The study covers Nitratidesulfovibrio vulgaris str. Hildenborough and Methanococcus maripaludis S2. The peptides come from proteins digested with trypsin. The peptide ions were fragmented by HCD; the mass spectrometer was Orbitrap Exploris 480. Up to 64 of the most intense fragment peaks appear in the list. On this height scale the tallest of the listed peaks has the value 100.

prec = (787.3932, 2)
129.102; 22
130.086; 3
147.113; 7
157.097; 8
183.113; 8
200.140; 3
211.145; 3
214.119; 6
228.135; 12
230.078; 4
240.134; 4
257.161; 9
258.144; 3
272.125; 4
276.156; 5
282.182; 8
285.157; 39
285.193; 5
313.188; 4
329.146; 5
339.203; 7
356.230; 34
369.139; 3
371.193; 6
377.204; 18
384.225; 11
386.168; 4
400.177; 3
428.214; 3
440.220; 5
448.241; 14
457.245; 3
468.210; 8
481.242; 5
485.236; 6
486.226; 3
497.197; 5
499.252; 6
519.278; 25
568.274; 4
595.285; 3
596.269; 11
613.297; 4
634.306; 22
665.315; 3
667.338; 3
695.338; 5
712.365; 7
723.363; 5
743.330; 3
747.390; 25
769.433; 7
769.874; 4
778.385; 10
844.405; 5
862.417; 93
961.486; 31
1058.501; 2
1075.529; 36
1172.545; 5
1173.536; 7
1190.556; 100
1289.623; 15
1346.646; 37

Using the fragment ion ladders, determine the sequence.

Given a precursor m/z of 787.3932 and a charge of 2+, the neutral mass equals 1572.772 Da.

From a start of water plus a proton (19.018), the y ions read from the C-terminal end:
y1 147.113: +128.095 = K
y2 276.156: +129.043 = E
y3 377.204: +101.048 = T
y4 448.241: +71.037 = A
y5 519.278: +71.037 = A
y6 634.306: +115.028 = D
y7 747.390: +113.084 = L/I
y8 862.417: +115.027 = D
y9 961.486: +99.069 = V
y10 1075.529: +114.043 = N
y11 1190.556: +115.027 = D
y12 1289.623: +99.067 = V
y13 1346.646: +57.023 = G
Between the last y ion and the whole peptide (MH+): 227.13 = a gap (could be A + R, or L/I + N, or Q + V, in either order)

b series, N-terminal end first, starting from the mass of a proton (1.007):
b(n) 228.135: +227.128 = a gap (could be A + R, or L/I + N, or Q + V, in either order)
b(n) 285.157: +57.022 = G
b(n) 384.225: +99.068 = V
b(n) 499.252: +115.027 = D
b(n) 613.297: +114.045 = N
b(n) 712.365: +99.068 = V

The steps fix [gap 227.128]GVDNVDLDAATEK, where a mass stands for residues that they leave open. L = Leu or Ile.

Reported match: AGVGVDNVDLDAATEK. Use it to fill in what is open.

AGV accounts for the 227.128 gap (calc. 227.127).
Whole peptide: calculated 1572.763 Da, measured 1572.772.

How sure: 99%
Fragment matches:
m/z 129.10: y1-H2O
m/z 130.09: y1-NH3
m/z 147.11: y1
m/z 157.10: int(GV)
m/z 200.14: a3
m/z 214.12: int(NV)
m/z 228.14: b3
m/z 230.08: int(DN)
m/z 257.16: a4
m/z 258.14: y2-H2O
m/z 272.13: int(GVD)
m/z 276.16: y2
m/z 285.16: b4
m/z 313.19: int(GVGV)
m/z 329.15: int(VDN)
m/z 356.23: a5
m/z 371.19: int(VGVD)
m/z 377.20: y3
m/z 384.23: b5
m/z 386.17: int(GVDN)
m/z 428.21: int(VDNV)
m/z 448.24: y4
m/z 481.24: y9 2+
m/z 499.25: b6
m/z 519.28: y5
m/z 595.29: b7-H2O
m/z 596.27: b7-NH3
m/z 613.30: b7
m/z 634.31: y6
m/z 665.32: y13-NH3 2+
m/z 695.34: b8-NH3
m/z 712.37: b8
m/z 723.36: y14 2+
m/z 747.39: y7
m/z 778.39: p-H2O 2+
m/z 844.41: y8-H2O
m/z 862.42: y8
m/z 961.49: y9
m/z 1058.50: y10-NH3
m/z 1075.53: y10
m/z 1172.55: y11-H2O
m/z 1173.54: y11-NH3
m/z 1190.56: y11
m/z 1289.62: y12
m/z 1346.65: y13